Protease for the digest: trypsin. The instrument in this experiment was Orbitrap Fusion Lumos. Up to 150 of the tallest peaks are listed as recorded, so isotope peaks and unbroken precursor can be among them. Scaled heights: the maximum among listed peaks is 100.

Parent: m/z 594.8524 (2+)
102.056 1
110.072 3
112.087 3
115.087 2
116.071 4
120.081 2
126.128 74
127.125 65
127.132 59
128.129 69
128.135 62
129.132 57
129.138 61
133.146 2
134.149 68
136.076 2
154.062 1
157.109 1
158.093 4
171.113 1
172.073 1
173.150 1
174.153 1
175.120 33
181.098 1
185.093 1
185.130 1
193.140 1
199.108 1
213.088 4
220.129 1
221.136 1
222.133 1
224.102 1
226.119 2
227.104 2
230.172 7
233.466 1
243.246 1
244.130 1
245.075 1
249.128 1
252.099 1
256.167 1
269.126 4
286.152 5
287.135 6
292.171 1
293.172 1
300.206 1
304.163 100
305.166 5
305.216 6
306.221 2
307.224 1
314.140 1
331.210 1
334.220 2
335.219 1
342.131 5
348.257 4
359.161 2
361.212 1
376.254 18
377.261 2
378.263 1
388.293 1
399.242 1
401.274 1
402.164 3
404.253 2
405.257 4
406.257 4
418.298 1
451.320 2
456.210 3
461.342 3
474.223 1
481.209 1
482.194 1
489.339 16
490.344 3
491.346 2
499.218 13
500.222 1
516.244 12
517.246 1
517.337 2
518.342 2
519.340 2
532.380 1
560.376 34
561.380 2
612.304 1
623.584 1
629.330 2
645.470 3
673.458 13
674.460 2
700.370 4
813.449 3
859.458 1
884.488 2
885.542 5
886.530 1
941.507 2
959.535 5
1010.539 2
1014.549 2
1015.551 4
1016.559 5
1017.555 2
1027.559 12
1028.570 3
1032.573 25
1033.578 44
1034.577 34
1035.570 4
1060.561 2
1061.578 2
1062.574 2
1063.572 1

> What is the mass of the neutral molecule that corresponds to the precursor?
From (m/z − 1.00728) × 2 we get 1187.690 Da.

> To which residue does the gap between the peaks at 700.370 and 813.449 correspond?
Peak-to-peak difference 113.079; matches leucine or isoleucine (L/I), residue mass 113.084.

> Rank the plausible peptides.
(tmtpro)-AIAIPDER
Conf.: 0.99

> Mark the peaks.
102.056 immonium E, 112.087 immonium R-NH3, 126.128 reporter ion, 127.125 reporter ion, 127.132 reporter ion, 128.129 reporter ion, 128.135 reporter ion, 129.132 reporter ion, 129.138 reporter ion, 133.146 reporter ion, 134.149 reporter ion, 157.109 y1-H2O, 158.093 y1-NH3, 175.120 y1, 185.093 PD-CO internal, 185.130 IA internal, 213.088 PD internal, 286.152 y2-H2O, 287.135 y2-NH3, 304.163 y2, 305.166 y2 M+1, 305.216 whole tag, 306.221 whole tag M+1, 342.131 PDE internal, 348.257 a1, 376.254 b1, 402.164 y3-NH3, 461.342 a2, 489.339 b2, 490.344 b2 M+1, 499.218 y4-NH3, 500.222 y4-NH3 M+1, 516.244 y4, 517.246 y4 M+1, 532.380 a3, 560.376 b3, 561.380 b3 M+1, 612.304 y5-NH3, 629.330 y5, 645.470 a4, 673.458 b4, 674.460 b4 M+1, 700.370 y6, 813.449 y7, 885.542 b6